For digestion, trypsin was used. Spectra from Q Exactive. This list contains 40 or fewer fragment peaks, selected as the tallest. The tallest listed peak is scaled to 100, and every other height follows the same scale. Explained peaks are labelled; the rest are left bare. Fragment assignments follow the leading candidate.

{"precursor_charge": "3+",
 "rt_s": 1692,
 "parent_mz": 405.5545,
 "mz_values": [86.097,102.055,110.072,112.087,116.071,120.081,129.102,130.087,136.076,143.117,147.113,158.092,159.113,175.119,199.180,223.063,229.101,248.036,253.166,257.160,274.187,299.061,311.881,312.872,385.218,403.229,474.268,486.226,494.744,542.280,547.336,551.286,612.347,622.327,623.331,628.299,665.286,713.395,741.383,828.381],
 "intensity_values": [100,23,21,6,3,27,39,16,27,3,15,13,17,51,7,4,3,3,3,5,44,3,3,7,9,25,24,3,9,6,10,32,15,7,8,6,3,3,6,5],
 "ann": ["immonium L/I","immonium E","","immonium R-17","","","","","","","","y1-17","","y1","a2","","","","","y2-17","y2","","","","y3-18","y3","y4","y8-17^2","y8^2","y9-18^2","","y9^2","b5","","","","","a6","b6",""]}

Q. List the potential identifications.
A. LLRDNEAEVR
Confidence: high, 99%